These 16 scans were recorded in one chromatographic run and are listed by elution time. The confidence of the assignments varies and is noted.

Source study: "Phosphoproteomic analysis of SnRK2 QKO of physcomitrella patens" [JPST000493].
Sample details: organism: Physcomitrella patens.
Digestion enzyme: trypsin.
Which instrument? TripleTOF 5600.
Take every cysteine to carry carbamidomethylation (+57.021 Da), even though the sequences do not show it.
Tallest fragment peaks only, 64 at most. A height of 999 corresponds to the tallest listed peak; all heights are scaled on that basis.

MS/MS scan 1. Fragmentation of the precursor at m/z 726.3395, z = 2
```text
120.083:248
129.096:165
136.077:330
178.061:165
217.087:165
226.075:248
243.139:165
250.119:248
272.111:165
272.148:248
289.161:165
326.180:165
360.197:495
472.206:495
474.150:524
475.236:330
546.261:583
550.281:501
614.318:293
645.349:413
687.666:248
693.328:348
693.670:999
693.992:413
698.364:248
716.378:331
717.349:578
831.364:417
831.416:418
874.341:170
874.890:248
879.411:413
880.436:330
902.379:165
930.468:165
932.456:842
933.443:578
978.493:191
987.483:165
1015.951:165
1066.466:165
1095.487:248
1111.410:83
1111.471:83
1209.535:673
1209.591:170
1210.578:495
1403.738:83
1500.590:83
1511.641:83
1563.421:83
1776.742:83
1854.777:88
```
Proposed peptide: LENYTDAVADANR
Estimated confidence: 99%
Also possible: nothing close
Molecular formula: C60H94N18O24
Bonds covered: 7 of 12
Precursor neutral mass: 1450.664 Da
Stretches of unproven order: L1-E2, T5-D6, A7-V8, A9-D10, N12-R13
Assignments: 136.077 [imm. Y], 289.161 [y2], 360.197 [y3], 546.261 [y5], 698.364 [y7-H2O], 716.378 [y7], 717.349 [precursor-H2O^2+], 932.456 [y9], 1095.487 [y10], 1209.535 [y11]

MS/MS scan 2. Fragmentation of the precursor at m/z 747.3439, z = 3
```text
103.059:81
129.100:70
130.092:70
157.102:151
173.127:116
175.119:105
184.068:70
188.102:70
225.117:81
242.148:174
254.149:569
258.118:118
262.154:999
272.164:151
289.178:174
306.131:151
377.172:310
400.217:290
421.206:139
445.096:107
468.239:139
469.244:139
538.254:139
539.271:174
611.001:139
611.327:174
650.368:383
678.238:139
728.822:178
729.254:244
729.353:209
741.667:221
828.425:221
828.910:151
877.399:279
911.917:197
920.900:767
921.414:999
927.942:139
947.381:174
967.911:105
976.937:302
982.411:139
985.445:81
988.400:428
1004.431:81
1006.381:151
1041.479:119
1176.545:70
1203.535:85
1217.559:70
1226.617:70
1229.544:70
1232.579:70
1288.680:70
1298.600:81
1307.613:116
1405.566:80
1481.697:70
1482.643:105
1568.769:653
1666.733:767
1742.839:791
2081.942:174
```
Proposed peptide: ASLQSSPILTRPSGS[Phospho]GEDDSR
Estimated confidence: 70%
Also possible: ASLQSSPILTRPS[Phospho]GSGEDDSR (confidence 20%)
Precursor neutral mass: 2239.010 Da
Assignments, assuming the first: 175.119 [y1], 242.148 [internal LQ], 254.149 [b3-H2O], 262.154 [y2], 272.164 [b3], 377.172 [y3], 400.217 [b4], 469.244 [b5-H2O], 741.667 [precursor-NH3^3+], 877.399 [y16^2+], 911.917 [y17-H2O^2+], 920.900 [y17^2+], 988.400 [y10-H3PO4], 1041.479 [y19^2+], 1568.769 [y15-H3PO4], 1666.733 [y15], 1742.839 [y17-H3PO4], 2081.942 [y19]

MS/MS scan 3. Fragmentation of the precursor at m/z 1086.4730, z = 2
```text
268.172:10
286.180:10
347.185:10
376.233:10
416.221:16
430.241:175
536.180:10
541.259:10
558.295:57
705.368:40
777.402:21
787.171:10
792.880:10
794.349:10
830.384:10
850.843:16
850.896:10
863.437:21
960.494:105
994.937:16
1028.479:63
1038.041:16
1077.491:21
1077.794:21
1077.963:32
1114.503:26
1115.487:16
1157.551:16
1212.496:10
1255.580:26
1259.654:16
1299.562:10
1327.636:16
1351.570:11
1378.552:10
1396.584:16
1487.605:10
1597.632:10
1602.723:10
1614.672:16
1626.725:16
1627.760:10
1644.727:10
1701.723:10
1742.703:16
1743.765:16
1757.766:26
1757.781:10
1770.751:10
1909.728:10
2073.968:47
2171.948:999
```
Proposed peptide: IATEGPCSTS[Phospho]QPSAFQPSAR
Estimated confidence: 70%
Also possible: IATEGPCST[Phospho]SQPSAFQPSAR (confidence 10%); IATEGPCS[Phospho]TSQPSAFQPSAR (confidence 10%)
Precursor neutral mass: 2170.931 Da
Assignments, assuming the first: 286.180 [b3], 430.241 [y4], 558.295 [y5], 705.368 [y6], 830.384 [y16-H3PO4^2+], 850.843 [y15^2+], 863.437 [y8], 960.494 [y9], 1077.491 [precursor-H2O^2+], 1077.963 [precursor-NH3^2+], 1114.503 [b11-H3PO4], 1157.551 [y11-H3PO4], 1378.552 [b13-H2O], 1597.632 [b15-NH3], 1602.723 [y15-H3PO4], 1614.672 [b15], 1644.727 [b16-H3PO4], 1742.703 [b16], 1757.766 [y16], 2171.948 [precursor]

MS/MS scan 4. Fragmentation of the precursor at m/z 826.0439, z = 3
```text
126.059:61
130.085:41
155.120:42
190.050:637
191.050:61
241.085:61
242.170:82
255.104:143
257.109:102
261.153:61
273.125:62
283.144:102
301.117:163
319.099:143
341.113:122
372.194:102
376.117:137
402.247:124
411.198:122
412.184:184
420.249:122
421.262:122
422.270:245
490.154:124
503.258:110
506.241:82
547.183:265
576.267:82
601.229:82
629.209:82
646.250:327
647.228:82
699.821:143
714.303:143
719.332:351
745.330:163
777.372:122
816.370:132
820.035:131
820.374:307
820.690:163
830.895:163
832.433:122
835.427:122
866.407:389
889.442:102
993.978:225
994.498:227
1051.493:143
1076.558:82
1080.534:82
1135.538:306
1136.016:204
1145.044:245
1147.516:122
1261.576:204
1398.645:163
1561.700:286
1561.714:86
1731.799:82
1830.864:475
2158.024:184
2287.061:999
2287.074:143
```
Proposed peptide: [Acetyl]-M[Oxidation]EGNGVVAVYHNNGSGLSENQNK
Estimated confidence: 99%
Also possible: nothing close
Molecular formula: C101H158N32O39S
Bonds covered: 16 of 22
Precursor neutral mass: 2475.110 Da
Stretches of unproven order: N13-S15, G16-L17, S18-E19, N20-Q21, N22-K23
Assignments: 130.085 [y1-NH3], 190.050 [b1], 261.153 [y2], 301.117 [internal EGN], 319.099 [b2], 372.194 [y3-NH3], 376.117 [b3], 490.154 [b4], 503.258 [y4], 547.183 [b5], 646.250 [b6], 699.821 [y13^2+], 719.332 [y6], 745.330 [b7], 816.370 [b8], 820.035 [precursor-H2O^3+], 820.374 [precursor-NH3^3+], 830.895 [y15^2+], 866.407 [y16^2+], 889.442 [y8], 993.978 [y19^2+], 1135.538 [y22-NH3^2+], 1147.516 [y11], 1261.576 [y12], 1398.645 [y13], 1561.700 [y14], 1731.799 [y16], 1830.864 [y17], 2158.024 [y21], 2287.074 [y22]

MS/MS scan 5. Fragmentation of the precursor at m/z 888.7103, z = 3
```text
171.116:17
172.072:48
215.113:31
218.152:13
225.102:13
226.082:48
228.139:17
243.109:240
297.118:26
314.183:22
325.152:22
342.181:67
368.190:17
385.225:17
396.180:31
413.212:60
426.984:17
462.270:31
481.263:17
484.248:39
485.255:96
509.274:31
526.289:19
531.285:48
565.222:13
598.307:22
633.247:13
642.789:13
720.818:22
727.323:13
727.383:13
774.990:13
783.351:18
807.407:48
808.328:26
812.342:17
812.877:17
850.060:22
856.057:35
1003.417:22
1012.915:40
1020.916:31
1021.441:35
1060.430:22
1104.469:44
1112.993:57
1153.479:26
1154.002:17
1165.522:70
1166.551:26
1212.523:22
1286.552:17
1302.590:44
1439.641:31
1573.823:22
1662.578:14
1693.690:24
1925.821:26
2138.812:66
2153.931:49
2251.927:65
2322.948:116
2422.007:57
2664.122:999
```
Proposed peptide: NGAVAIDSQSS[Phospho]DHHGWDFEAQNAK
Estimated confidence: 50%
Also possible: NGAVAIDS[Phospho]QSSDHHGWDFEAQNAK (confidence 35%); NGAVAIDSQS[Phospho]SDHHGWDFEAQNAK (confidence 15%)
Precursor neutral mass: 2663.109 Da
Assignments, assuming the first: 172.072 [b2], 215.113 [a3], 218.152 [y2], 225.102 [b3-H2O], 226.082 [b3-NH3], 243.109 [b3], 314.183 [y3-H2O], 325.152 [b4-NH3], 342.181 [b4], 396.180 [b5-NH3], 413.212 [b5], 509.274 [b6-NH3], 526.289 [b6], 531.285 [y5], 642.789 [y11-H2O^2+], 807.407 [y7], 812.342 [y14-H3PO4^2+], 856.057 [precursor-H3PO4^3+], 1020.916 [y18-H3PO4^2+], 1112.993 [y20-H3PO4^2+], 1153.479 [y20-NH3^2+], 1165.522 [y10], 1302.590 [y11], 1439.641 [y12], 1925.821 [y17-H3PO4], 2138.812 [y18], 2153.931 [y19-H3PO4], 2251.927 [y19], 2322.948 [y20], 2422.007 [y21], 2664.122 [precursor]

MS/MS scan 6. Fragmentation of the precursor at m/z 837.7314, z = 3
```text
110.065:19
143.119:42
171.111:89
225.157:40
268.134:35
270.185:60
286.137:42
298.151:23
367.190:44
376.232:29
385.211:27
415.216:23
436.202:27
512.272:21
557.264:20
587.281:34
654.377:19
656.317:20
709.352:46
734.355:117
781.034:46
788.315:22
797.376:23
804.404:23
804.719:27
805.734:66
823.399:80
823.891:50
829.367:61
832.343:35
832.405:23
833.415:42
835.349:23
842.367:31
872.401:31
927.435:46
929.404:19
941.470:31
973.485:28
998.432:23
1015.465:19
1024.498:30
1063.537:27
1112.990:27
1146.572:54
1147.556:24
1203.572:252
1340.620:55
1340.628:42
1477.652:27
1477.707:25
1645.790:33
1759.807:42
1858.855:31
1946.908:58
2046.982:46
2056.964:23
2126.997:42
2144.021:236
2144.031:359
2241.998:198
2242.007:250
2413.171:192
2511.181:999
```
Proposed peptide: GLVPTSVNPAHHGPSEVFGS[Phospho]QASR
Estimated confidence: 50%
Also possible: GLVPTSVNPAHHGPSEVFGSQAS[Phospho]R (confidence 50%)
Precursor neutral mass: 2510.172 Da
Assignments, assuming the first: 143.119 [a2], 171.111 [b2], 270.185 [b3], 286.137 [internal PTS], 385.211 [internal VPTS], 587.281 [y6-H3PO4], 654.377 [b7], 734.355 [y7-H3PO4], 781.034 [y22^3+], 823.399 [y16-H3PO4^2+], 832.343 [y7], 833.415 [y8-H3PO4], 929.404 [y17^2+], 973.485 [y19-H3PO4^2+], 1112.990 [y21-NH3^2+], 1146.572 [y11-H3PO4], 1203.572 [y12-H3PO4], 1340.628 [y13-H3PO4], 1477.707 [y14-H3PO4], 1645.790 [y16-H3PO4], 1759.807 [y17-H3PO4], 2046.982 [y20-H3PO4], 2144.031 [y21-H3PO4], 2242.007 [y21], 2511.181 [precursor]

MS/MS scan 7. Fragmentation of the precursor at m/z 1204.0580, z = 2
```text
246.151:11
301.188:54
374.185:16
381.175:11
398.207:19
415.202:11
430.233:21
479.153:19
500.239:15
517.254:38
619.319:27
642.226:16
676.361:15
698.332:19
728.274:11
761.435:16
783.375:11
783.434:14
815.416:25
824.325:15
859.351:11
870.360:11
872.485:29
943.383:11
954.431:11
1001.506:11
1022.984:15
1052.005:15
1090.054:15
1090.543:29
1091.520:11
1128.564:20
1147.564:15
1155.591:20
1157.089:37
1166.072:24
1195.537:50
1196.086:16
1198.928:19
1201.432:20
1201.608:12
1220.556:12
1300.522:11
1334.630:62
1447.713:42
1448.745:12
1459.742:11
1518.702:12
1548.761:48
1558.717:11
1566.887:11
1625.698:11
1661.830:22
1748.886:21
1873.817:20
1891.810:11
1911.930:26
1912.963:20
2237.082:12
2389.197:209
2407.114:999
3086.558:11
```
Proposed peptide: QS[Phospho]SIYSLTLDEFQNALSEPGK
Estimated confidence: 60%
Also possible: QSS[Phospho]IYSLTLDEFQNALSEPGK (confidence 35%)
Precursor neutral mass: 2406.101 Da
Assignments, assuming the first: 301.188 [y3], 398.207 [b4-H3PO4], 430.233 [y4], 479.153 [b4-NH3], 500.239 [y5-NH3], 517.254 [y5], 642.226 [b5-NH3], 728.274 [b6-H2O], 815.416 [y8], 859.351 [b7], 943.383 [b8-NH3], 1090.543 [y10], 1195.537 [precursor-NH3^2+], 1201.608 [y11-H2O], 1300.522 [b11-NH3], 1334.630 [y12], 1447.713 [y13], 1548.761 [y14], 1661.830 [y15], 1748.886 [y16], 1873.817 [b16-NH3], 1911.930 [y17], 2407.114 [precursor]

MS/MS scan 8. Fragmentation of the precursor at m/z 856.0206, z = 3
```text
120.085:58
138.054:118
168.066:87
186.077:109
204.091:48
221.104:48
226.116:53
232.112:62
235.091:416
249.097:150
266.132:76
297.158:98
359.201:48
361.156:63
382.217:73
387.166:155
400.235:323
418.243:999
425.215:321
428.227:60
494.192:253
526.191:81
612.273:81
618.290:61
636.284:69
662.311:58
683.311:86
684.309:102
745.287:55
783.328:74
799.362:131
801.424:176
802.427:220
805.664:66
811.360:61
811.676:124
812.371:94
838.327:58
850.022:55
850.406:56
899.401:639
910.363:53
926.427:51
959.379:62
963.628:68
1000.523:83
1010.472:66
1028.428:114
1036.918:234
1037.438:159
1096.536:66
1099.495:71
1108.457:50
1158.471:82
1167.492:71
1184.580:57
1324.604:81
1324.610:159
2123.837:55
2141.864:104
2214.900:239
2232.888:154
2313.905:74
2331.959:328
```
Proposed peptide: QHPCLYCTDENADAHFICVTD
Estimated confidence: 90%
Also possible: nothing close
Molecular formula: C107H156N30O38S3
Bonds covered: 8 of 20
Precursor neutral mass: 2565.040 Da
Stretches of unproven order: Q1-L5, T8-A12, D13-A14, H15-I17, T20-D21
Assignments: 235.091 [y2], 249.097 [b2-NH3], 494.192 [y4], 618.290 [b5-H2O], 636.284 [b5], 745.287 [b12^2+], 799.362 [b6], 838.327 [b14^2+], 850.022 [precursor-H2O^3+], 959.379 [b7], 1028.428 [b17-NH3^2+], 1036.918 [b17^2+], 2214.900 [b18-H2O], 2232.888 [b18], 2313.905 [b19-H2O], 2331.959 [b19]

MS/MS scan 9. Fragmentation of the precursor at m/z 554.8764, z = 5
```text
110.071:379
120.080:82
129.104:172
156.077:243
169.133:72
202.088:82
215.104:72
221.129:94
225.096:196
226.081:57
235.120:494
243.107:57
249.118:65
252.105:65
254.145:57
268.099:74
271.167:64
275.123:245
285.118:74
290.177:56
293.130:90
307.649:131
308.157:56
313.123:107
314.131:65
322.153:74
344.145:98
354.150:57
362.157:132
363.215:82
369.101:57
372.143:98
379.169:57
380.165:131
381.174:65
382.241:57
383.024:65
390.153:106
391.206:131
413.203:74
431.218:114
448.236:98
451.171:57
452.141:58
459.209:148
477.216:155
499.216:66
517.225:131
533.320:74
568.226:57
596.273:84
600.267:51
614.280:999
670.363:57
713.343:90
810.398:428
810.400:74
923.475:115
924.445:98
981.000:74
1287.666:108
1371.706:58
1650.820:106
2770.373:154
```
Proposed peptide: VDS[Phospho]QSSLKPVGHGITFNLPVPHSHH
Estimated confidence: 35%
Also possible: VDSQS[Phospho]SLKPVGHGITFNLPVPHSHH (confidence 30%); VDSQSS[Phospho]LKPVGHGITFNLPVPHSHH (confidence 10%); VDSQSSLKPVGHGIT[Phospho]FNLPVPHSHH (confidence 10%)
Precursor neutral mass: 2769.346 Da
Assignments, assuming the first: 110.071 [imm. H], 120.080 [imm. F], 156.077 [y1], 215.104 [b2], 307.649 [y5^2+], 322.153 [internal PHS], 362.157 [y3-H2O], 380.165 [y3], 391.206 [internal PVGH], 459.209 [internal PHSH], 499.216 [b5-H3PO4], 517.225 [y4], 596.273 [y5-H2O], 614.280 [y5], 713.343 [y6], 810.400 [y7], 923.475 [y8], 924.445 [b17^2+], 981.000 [b18^2+]

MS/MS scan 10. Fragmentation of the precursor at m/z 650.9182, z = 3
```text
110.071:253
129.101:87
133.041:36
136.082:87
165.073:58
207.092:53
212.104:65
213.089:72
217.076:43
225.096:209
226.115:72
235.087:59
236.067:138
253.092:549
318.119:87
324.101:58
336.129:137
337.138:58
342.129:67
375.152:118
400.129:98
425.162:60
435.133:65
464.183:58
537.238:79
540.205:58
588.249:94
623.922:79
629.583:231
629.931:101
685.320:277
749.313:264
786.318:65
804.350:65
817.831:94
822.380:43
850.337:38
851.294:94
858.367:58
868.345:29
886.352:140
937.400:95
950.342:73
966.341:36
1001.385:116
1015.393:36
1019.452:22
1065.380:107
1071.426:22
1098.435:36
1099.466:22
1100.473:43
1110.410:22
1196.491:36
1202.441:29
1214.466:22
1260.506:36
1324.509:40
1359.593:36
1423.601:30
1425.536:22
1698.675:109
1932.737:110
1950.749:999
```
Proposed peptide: DHM[Oxidation]QYCVDHPDEM[Oxidation]NK
Estimated confidence: 99%
Also possible: nothing close
Molecular formula: C78H115N23O30S3
Bonds covered: 8 of 14
Precursor neutral mass: 1949.733 Da
Stretches of unproven order: D1-H2, Q4-Y5, P10-D11, E12-K15
Assignments: 110.071 [imm. H], 225.096 [a2], 235.087 [b2-H2O], 253.092 [b2], 318.119 [y5-NH3^2+], 336.129 [b3-CH4SO], 342.129 [internal PDE], 400.129 [b3], 537.238 [y4], 685.320 [y6-CH4SO], 749.313 [y6], 822.380 [y7-CH4SO], 851.294 [b6], 868.345 [y7-H2O], 886.352 [b7-CH4SO], 937.400 [y8-CH4SO], 950.342 [b7], 1001.385 [y8], 1065.380 [b8], 1100.473 [y9], 1202.441 [b9], 1260.506 [y10], 1698.675 [y13], 1950.749 [precursor]

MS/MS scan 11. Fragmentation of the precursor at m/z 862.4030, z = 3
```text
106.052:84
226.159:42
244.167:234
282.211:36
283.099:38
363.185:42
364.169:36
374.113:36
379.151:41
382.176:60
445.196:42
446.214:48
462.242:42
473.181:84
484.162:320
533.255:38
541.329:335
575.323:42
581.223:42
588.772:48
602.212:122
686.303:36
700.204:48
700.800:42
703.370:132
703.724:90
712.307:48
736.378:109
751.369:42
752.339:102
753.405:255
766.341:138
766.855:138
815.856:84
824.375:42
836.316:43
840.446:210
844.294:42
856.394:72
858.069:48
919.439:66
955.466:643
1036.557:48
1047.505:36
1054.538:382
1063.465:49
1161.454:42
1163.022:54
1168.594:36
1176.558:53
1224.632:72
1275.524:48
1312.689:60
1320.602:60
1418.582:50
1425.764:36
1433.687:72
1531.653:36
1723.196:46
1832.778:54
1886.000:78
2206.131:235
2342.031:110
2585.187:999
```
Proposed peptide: S[Phospho]GSCVEPHQVLSGIVDSPDPSLPK
Estimated confidence: 65%
Also possible: SGS[Phospho]CVEPHQVLSGIVDSPDPSLPK (confidence 30%)
Precursor neutral mass: 2584.187 Da
Assignments, assuming the first: 244.167 [y2], 374.113 [b4-H3PO4], 462.242 [internal PHQV], 473.181 [b5-H3PO4], 541.329 [y5], 581.223 [b10^2+], 588.772 [b11-H3PO4^2+], 602.212 [b6-H3PO4], 700.204 [b6], 700.800 [b13-H2O^2+], 736.378 [y7-NH3], 753.405 [y7], 766.341 [b14^2+], 815.856 [b15^2+], 840.446 [y8], 856.394 [precursor-H2O^3+], 955.466 [y9], 1054.538 [y10], 1063.465 [b10-H3PO4], 1161.454 [b10], 1163.022 [b22-NH3^2+], 1176.558 [b11-H3PO4], 1224.632 [y12], 1320.602 [b13-H3PO4], 1418.582 [b13], 1433.687 [b14-H3PO4], 1531.653 [b14], 1832.778 [b17], 1886.000 [y18], 2342.031 [b22], 2585.187 [precursor]

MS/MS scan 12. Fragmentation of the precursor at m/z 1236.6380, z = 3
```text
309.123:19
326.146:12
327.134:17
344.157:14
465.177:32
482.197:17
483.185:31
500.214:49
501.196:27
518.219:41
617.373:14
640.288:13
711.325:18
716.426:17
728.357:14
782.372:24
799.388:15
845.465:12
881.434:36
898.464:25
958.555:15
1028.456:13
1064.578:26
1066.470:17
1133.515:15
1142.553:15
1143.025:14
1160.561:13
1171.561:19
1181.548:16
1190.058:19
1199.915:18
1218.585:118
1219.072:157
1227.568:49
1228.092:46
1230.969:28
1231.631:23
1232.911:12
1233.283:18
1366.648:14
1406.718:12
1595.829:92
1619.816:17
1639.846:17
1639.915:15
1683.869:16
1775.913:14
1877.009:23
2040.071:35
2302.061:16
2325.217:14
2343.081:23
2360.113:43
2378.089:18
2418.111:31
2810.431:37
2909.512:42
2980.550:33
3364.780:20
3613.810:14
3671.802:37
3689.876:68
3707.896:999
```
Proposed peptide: QSQSSPLAVEEQVATIYTGVNGYLDVLEVDQVKK
Estimated confidence: 90%
Also possible: nothing close
Molecular formula: C163H263N41O57
Bonds covered: 12 of 33
Precursor neutral mass: 3706.892 Da
Stretches of unproven order: Q1-Q3, P6-L7, E10-V13, A14-I16, T18-V26, D30-K34
Assignments: 326.146 [b3-H2O], 327.134 [b3-NH3], 344.157 [b3], 500.214 [b5-H2O], 501.196 [b5-NH3], 518.219 [b5], 617.373 [y5], 711.325 [b7-NH3], 716.426 [y6], 728.357 [b7], 782.372 [b8-NH3], 799.388 [b8], 845.465 [y7], 881.434 [b9-NH3], 898.464 [b9], 958.555 [y8], 1230.969 [precursor-NH3^3+], 1366.648 [b13-NH3], 1595.829 [y29^2+], 1877.009 [y17], 2040.071 [y18], 2325.217 [y21], 2810.431 [y25], 2909.512 [y26], 2980.550 [y27], 3364.780 [y31], 3707.896 [precursor]

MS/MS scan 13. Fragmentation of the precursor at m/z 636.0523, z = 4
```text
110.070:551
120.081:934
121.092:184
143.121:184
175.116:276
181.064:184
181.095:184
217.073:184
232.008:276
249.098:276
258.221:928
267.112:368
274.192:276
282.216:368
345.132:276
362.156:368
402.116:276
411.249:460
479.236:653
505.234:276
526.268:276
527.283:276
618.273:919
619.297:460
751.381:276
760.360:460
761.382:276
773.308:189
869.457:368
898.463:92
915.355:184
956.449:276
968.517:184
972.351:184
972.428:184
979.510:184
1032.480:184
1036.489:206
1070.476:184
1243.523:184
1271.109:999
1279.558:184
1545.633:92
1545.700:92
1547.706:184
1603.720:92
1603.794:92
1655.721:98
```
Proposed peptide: HQNVASLFVHEQDFESFDHVR
Estimated confidence: 90%
Also possible: nothing close
Molecular formula: C113H161N33O35
Bonds covered: 9 of 20
Precursor neutral mass: 2540.180 Da
Stretches of unproven order: H1-V4, A5-V9, H10-E11, Q12-D13, F14-E15, S16-F17
Assignments: 110.070 [imm. H], 120.081 [imm. F], 175.116 [y1], 249.098 [b2-NH3], 274.192 [y2], 362.156 [b3-H2O], 411.249 [y3], 479.236 [b4], 526.268 [y4], 619.297 [b6-H2O], 760.360 [y6], 979.510 [b9-NH3], 1036.489 [y8], 1279.558 [y10], 1545.700 [y12]

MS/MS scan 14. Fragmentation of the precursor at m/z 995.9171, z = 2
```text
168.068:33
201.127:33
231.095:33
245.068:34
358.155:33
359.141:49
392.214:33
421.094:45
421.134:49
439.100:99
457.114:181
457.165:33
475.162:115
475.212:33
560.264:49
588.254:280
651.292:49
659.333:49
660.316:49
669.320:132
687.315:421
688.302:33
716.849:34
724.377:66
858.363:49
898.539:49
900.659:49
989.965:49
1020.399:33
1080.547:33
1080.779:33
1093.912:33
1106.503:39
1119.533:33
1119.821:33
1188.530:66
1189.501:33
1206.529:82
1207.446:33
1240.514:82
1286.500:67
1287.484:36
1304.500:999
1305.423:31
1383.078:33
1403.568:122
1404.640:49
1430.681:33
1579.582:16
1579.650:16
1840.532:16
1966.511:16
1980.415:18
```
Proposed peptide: TEDEIVPSM[Oxidation]DTQESS[Phospho]VK
Estimated confidence: 40%
Also possible: TEDEIVPSM[Oxidation]DTQES[Phospho]SVK (confidence 35%); TEDEIVPSM[Oxidation]DT[Phospho]QESSVK (confidence 10%)
Precursor neutral mass: 1989.820 Da
Assignments, assuming the first: 231.095 [b2], 475.162 [b4], 588.254 [b5], 659.333 [y6-H3PO4], 687.315 [b6], 858.363 [y7], 1206.529 [y11-H3PO4], 1207.446 [y10], 1286.500 [y11-H2O], 1287.484 [y11-NH3], 1304.500 [y11], 1403.568 [y12]

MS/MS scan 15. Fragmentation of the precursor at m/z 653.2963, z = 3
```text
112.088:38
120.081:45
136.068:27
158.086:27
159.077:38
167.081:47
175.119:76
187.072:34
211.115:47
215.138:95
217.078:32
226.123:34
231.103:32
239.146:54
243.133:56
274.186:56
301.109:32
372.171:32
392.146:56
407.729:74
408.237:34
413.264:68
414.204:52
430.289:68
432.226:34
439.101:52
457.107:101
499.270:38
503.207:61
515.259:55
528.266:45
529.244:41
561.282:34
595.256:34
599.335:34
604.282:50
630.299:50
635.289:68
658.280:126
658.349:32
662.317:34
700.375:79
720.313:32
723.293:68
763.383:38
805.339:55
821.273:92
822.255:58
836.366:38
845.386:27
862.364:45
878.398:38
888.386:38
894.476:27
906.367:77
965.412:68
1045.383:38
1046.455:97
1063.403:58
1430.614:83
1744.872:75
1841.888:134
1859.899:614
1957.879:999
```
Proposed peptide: DAARDEFTAS[Phospho]PTADVRR
Estimated confidence: 75%
Also possible: DAARDEFT[Phospho]ASPTADVRR (confidence 20%)
Precursor neutral mass: 1956.867 Da
Assignments, assuming the first: 112.088 [imm. R-NH3], 120.081 [imm. F], 159.077 [a2], 175.119 [y1], 187.072 [b2], 392.146 [internal DEF], 407.729 [y7^2+], 413.264 [y3-NH3], 414.204 [b4], 430.289 [y3], 529.244 [b5], 599.335 [y5-NH3], 658.280 [b6], 700.375 [y6-NH3], 805.339 [b7], 888.386 [b8-H2O], 1046.455 [b10-H3PO4], 1430.614 [b14-H3PO4], 1744.872 [y16-H3PO4], 1957.879 [precursor]

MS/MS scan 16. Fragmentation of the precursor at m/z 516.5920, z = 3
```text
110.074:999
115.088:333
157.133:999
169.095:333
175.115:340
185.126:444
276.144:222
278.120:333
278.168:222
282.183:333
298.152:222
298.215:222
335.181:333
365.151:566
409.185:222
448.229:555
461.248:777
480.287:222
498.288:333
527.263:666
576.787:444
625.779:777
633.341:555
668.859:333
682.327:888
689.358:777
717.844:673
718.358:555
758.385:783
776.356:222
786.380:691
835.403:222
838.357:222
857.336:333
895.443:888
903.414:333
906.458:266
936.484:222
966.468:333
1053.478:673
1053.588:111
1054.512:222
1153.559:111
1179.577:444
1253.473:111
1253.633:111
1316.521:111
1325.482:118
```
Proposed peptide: IAIVSAHS[Phospho]VETGQR
Estimated confidence: 99%
Also possible: nothing close
Molecular formula: C62H107N20O24P
Bonds covered: 5 of 13
Precursor neutral mass: 1546.754 Da
Stretches of unproven order: V4-S8, V9-E10, T11-R14
Assignments: 157.133 [a2], 185.126 [b2], 298.215 [b3], 448.229 [y8-H3PO4^2+], 461.248 [y4], 527.263 [y10-H3PO4^2+], 576.787 [y11-H3PO4^2+], 625.779 [y11^2+], 633.341 [y12-H3PO4^2+], 668.859 [y13-H3PO4^2+], 682.327 [y12^2+], 689.358 [y6], 717.844 [y13^2+], 758.385 [y7-H3PO4], 838.357 [y7-H2O], 895.443 [y8-H3PO4], 966.468 [y9-H3PO4]